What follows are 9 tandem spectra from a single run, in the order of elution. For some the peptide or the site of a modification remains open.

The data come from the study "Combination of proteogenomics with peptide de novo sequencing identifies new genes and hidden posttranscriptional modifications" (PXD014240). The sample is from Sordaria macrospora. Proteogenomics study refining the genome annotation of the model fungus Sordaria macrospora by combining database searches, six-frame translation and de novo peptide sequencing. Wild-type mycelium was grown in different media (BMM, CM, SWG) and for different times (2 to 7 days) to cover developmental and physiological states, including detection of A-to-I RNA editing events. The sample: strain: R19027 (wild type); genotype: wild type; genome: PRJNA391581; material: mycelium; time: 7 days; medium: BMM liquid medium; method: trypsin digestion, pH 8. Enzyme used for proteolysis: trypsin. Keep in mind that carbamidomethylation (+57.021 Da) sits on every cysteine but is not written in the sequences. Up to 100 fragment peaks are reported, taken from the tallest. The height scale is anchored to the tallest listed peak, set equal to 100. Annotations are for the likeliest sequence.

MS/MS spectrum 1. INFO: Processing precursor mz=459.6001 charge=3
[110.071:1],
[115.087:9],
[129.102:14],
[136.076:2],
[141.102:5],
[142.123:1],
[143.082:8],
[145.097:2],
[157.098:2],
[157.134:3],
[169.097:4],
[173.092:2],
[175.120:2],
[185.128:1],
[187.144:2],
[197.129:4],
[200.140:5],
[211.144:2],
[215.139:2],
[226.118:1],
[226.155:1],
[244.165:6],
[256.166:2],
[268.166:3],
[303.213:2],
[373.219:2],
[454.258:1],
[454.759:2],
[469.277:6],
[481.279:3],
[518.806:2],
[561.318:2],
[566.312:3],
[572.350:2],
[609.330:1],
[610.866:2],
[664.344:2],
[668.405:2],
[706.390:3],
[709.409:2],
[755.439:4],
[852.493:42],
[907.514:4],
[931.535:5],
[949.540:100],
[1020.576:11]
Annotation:
115.087	a2+
129.102	y1-H2O+
141.102	AP-CO internal
143.082	b2+
145.097	TA-CO internal
157.134	AL-CO internal
169.097	AP internal
173.092	TA internal
185.128	AL internal
187.144	LT-CO internal
197.129	LT-H2O internal
200.140	AK internal
215.139	LT internal
226.118	PQ internal
226.155	y2-H2O+
244.165	y2+
256.166	b3+
454.759	b10++
469.277	y4+
481.279	PPSAK internal
561.318	y11++
609.330	PSAKPQ internal
668.405	y6+
755.439	y7+
852.493	y8+
931.535	y9-H2O+
949.540	y9+
1020.576	y10+
Best hit: AALTAPPSAKPQPK, 99%
Elemental formula: C62H105N17O18 | Monoisotopic mass: 1375.7823 Da

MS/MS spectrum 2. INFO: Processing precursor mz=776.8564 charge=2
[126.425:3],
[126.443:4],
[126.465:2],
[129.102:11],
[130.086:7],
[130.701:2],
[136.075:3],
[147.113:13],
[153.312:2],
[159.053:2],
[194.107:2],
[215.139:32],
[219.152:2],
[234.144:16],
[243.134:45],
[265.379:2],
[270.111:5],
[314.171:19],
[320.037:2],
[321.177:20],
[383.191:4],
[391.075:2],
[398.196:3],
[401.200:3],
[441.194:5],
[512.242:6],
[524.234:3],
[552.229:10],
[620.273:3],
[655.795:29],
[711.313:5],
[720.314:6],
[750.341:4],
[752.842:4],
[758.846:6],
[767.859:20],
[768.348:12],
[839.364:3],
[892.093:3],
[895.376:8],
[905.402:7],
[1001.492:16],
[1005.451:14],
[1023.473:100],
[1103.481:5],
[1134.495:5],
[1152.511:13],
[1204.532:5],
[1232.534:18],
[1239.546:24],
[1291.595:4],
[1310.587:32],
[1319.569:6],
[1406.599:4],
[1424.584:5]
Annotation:
129.102	y1-H2O+
130.086	y1-NH3+
147.113	y1+
215.139	a2+
234.144	y2+
243.134	b2+
314.171	b3+
321.177	y3+
383.191	b4-H2O+
401.200	b4+
524.234	a5+
552.229	b5+
620.273	y13++
655.795	y14++
711.313	y15-H2O++
720.314	y15++
767.859	parent-H2O++
768.348	parent-NH3++
1001.492	y11+
1103.481	b12+
1134.495	y12-H2O+
1152.511	y12+
1232.534	b13+
1239.546	y13+
1310.587	y14+
1319.569	b14+
1406.599	b15+
Best hit: LEASEPSAGPAAESSK, carrying a sodium ion in place of a proton (+21.982 Da) at an undetermined site, 90%

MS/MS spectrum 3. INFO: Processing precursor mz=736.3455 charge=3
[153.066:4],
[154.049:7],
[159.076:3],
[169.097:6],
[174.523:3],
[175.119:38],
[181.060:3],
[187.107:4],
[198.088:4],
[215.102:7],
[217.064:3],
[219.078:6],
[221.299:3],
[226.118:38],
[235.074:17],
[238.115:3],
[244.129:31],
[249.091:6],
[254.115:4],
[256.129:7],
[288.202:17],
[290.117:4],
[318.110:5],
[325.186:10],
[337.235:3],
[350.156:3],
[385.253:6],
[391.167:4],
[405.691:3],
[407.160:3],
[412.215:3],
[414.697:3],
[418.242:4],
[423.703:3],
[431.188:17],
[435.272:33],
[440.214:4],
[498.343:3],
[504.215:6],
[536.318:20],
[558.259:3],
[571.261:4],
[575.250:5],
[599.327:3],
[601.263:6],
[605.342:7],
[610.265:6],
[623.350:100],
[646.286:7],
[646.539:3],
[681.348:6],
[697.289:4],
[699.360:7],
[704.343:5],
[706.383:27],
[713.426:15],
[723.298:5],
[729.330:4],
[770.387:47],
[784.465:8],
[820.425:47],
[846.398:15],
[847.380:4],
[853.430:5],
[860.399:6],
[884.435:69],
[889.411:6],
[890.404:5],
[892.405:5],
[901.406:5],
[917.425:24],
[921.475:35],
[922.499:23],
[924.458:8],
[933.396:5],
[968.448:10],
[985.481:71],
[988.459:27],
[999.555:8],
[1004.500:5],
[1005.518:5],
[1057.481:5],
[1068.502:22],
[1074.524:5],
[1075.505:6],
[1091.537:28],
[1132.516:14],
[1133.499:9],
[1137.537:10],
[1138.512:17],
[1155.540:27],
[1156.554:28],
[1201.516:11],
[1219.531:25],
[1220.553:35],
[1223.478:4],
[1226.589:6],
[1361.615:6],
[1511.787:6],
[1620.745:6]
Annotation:
175.119	y1+
187.107	a2+
215.102	b2+
238.115	PAS-H2O internal
256.129	PAS internal
288.202	y2+
290.117	M(ox)AA internal
325.186	b3-H2O+
407.160	ASTM(ox) internal
412.215	DKPA internal
414.697	b8-H2O++
418.242	y3-NH3+
423.703	b8++
435.272	y3+
536.318	y4+
575.250	PASTM(ox)A internal
601.263	y10-H2O++
605.342	y5-H2O+
610.265	y10++
623.350	y5+
681.348	b7-H2O+
699.360	b7+
846.398	b8+
917.425	b9+
988.459	b10+
1057.481	b11-H2O+
1075.505	b11+
1132.516	y9+
1201.516	y10-H2O+
1219.531	y10+
1361.615	y12+
Best hit: VDKPASTM(ox)AASM(diox)TNMSTFLR, 45%; or VDKPASTM(ox)AASMTNM(diox)STFLR, 40%
Localization is not certain.

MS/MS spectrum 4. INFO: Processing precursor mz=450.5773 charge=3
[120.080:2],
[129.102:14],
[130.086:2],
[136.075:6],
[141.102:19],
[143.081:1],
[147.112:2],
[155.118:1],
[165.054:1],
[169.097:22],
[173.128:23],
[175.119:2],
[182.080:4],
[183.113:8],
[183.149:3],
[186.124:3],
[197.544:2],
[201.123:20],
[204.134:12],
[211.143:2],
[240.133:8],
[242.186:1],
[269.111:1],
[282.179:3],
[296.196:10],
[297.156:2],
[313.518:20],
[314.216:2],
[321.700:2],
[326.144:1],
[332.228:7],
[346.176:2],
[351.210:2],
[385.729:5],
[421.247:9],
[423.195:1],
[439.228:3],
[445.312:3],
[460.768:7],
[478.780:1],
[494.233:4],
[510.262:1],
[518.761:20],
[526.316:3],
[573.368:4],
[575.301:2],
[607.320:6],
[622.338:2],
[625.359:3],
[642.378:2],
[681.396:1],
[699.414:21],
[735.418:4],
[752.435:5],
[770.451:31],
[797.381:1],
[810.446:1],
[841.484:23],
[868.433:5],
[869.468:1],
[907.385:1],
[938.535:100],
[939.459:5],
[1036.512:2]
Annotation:
129.102	y1-H2O+
130.086	y1-NH3+
141.102	PA-CO internal
143.081	AA internal
147.112	y1+
169.097	PA internal
173.128	a2+
183.113	b2-H2O+
183.149	LP-CO internal
186.124	y2-H2O+
201.123	b2+
204.134	y2+
211.143	LP internal
240.133	PAA internal
242.186	LK internal
282.179	LPA internal
296.196	b3-H2O+
297.156	PAAG internal
314.216	y3-H2O+
321.700	y7-H3PO4++
332.228	y3+
346.176	y11+++
385.729	y9-H3PO4++
421.247	y10-H3PO4++
445.312	y4+
518.761	y11++
526.316	y12-H3PO4++
573.368	y6+
575.301	y12++
699.414	y8-H3PO4+
770.451	y9-H3PO4+
797.381	y8+
841.484	y10-H3PO4+
868.433	y9+
938.535	y11-H3PO4+
939.459	y10+
1036.512	y11+
Best hit: ISLPAAGS(ph)GALKGK, 99%
Elemental formula: C56H101N16O20P | Monoisotopic mass: 1348.7116 Da

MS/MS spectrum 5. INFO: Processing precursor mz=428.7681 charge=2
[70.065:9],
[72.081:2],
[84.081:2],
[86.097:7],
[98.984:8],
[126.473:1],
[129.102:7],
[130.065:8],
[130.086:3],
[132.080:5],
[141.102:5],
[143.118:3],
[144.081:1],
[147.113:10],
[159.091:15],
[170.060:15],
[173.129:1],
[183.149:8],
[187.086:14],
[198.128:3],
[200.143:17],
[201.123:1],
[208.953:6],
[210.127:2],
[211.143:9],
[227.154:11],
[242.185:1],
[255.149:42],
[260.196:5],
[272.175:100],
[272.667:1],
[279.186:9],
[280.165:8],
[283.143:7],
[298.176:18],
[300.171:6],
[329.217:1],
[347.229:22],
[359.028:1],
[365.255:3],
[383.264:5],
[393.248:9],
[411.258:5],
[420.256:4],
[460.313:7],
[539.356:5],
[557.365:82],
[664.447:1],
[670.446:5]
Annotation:
70.065	P immonium
84.081	K-NH3 immonium
86.097	L/I immonium
129.102	y1-H2O+
130.086	y1-NH3+
147.113	y1+
159.091	W immonium
173.129	LS-CO internal
183.149	IP-CO internal
201.123	LS internal
211.143	IP internal
242.185	y2-H2O+
260.196	y2+
272.175	a2+
279.186	y5++
280.165	PLS-H2O internal
298.176	PLS internal
300.171	b2+
329.217	y3-H2O+
347.229	y3+
411.258	IPLS internal
420.256	parent-NH3++
460.313	y4+
539.356	y5-H2O+
557.365	y5+
670.446	y6+
Best hit: WIPLSLK, 99%
Elemental formula: C43H69N9O9 | Monoisotopic mass: 855.5218 Da

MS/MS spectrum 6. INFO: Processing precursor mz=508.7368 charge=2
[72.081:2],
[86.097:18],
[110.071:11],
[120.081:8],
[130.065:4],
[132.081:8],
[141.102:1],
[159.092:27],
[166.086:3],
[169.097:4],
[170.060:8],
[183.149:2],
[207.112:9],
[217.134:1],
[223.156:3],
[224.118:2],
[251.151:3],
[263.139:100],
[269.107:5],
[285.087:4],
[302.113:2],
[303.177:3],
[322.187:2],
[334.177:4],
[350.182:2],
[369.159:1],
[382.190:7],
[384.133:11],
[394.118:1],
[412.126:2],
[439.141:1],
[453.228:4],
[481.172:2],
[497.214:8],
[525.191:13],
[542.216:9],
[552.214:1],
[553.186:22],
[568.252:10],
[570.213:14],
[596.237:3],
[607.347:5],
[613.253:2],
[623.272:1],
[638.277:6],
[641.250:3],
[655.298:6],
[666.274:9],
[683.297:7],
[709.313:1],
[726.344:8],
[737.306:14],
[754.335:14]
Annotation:
86.097	L/I immonium
110.071	H immonium
120.081	F immonium
141.102	AP-CO internal
159.092	W immonium
166.086	y1+
169.097	AP internal
223.156	HI-CO internal
251.151	HI internal
263.139	y2+
269.107	MH internal
302.113	b2+
322.187	HIA internal
334.177	y3+
382.190	MHI internal
384.133	DMH internal
453.228	MHIA internal
497.214	DMHI internal
542.216	a4+
570.213	b4+
655.298	a5+
683.297	b5+
726.344	a6+
754.335	b6+
Best hit: WDMHIAPF, 98%
Elemental formula: C49H65N11O11S | Monoisotopic mass: 1015.4586 Da

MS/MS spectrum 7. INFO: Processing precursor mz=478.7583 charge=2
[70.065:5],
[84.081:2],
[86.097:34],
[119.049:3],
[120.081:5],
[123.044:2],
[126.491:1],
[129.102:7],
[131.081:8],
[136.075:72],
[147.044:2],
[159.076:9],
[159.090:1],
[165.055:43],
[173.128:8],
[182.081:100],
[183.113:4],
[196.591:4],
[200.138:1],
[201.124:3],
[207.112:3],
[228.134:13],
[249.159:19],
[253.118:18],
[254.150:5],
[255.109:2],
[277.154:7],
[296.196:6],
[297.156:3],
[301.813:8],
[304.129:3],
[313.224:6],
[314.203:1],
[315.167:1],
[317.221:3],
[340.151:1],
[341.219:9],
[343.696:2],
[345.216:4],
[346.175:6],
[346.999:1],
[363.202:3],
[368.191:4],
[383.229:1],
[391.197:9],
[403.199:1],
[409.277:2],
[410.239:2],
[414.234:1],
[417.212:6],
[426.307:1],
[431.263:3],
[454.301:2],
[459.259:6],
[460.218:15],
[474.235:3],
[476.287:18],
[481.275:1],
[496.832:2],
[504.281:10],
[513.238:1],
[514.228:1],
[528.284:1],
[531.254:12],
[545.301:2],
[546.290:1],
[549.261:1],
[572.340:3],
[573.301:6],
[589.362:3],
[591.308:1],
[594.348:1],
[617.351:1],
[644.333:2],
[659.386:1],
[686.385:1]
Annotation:
86.097	L/I immonium
131.081	SA-CO internal
136.075	Y immonium
159.076	SA internal
173.128	LS-CO internal
182.081	y1+
183.113	LS-H2O internal
201.124	LS internal
228.134	LGG internal
249.159	a2+
253.118	y2+
277.154	b2+
340.151	y3+
341.219	LGGL internal
363.202	a4+
391.197	b4+
476.287	a5+
504.281	b5+
686.385	b7-H2O+
Best hit: YLGGLLSAY, 99%
Elemental formula: C46H69N9O13 | Monoisotopic mass: 955.5015 Da

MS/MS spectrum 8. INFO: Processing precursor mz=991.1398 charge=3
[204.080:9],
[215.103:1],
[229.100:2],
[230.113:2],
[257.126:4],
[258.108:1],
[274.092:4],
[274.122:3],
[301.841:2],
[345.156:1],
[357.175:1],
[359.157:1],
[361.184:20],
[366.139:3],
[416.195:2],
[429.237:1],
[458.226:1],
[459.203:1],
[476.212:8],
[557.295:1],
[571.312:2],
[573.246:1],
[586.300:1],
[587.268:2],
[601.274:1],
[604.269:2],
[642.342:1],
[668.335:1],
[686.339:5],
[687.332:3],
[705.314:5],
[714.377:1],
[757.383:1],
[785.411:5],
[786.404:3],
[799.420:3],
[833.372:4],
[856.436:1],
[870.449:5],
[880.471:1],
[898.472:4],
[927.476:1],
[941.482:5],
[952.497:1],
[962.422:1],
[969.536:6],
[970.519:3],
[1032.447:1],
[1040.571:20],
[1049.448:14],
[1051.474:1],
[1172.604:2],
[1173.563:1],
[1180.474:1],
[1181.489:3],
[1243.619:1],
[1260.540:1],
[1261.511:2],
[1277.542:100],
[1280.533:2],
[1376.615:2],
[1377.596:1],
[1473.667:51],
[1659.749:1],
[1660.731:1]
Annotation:
215.103	b2+
229.100	PM internal
230.113	TQ internal
257.126	AGQ internal
258.108	QE internal
274.122	AAM internal
357.175	QEV internal
359.157	TQE internal
361.184	y3+
429.237	b4+
458.226	DITQ internal
476.212	y4+
557.295	b5+
604.269	y5+
668.335	b6-H2O+
686.339	b6+
705.314	y6+
785.411	b7+
833.372	y7+
880.471	b8-H2O+
898.472	b8+
952.497	b9-NH3+
962.422	y8+
969.536	b9+
1040.571	b10+
1049.448	y9+
1180.474	y10+
1260.540	y11-NH3+
1277.542	y11+
1376.615	y12+
1473.667	y13+
Best hit: VDITQEVLAAMAAGQPVPMSEQTQN(deam)GER, 99%
Elemental formula: C123H203N35O46S2 | Monoisotopic mass: 2970.4063 Da

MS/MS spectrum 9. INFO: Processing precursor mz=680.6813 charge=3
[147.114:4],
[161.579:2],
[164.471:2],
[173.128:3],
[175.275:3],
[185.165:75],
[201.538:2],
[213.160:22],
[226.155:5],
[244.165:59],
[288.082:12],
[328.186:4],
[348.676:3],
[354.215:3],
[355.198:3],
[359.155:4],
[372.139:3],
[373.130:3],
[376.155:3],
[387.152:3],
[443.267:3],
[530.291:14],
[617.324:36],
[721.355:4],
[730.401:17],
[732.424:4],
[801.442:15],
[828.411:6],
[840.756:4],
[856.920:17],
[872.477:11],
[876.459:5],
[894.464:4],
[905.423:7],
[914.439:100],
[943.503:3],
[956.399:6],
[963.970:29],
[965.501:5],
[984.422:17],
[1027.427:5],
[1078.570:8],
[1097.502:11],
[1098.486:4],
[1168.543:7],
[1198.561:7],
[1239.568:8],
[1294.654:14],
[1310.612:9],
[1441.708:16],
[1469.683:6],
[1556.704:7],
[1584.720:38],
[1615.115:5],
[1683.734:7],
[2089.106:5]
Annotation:
147.114	y1+
185.165	a2+
213.160	b2+
226.155	y2-H2O+
244.165	y2+
288.082	DGD internal
328.186	b3+
354.215	y3-H2O+
355.198	y3-NH3+
387.152	VDGD internal
443.267	y4+
530.291	y5+
617.324	y6+
721.355	y14++
730.401	y7+
801.442	y8+
828.411	y16++
856.920	y17++
872.477	y9+
905.423	y18-H2O++
914.439	y18++
943.503	y10+
963.970	y19++
984.422	b9+
1097.502	b10+
1168.543	b11+
1239.568	b12+
1294.654	y13+
1310.612	b13+
1441.708	y14+
Best hit: IVDGDVFSELAAALSSAQPK with a sodium ion in place of a proton (+21.982 Da) (unlocalised), 90%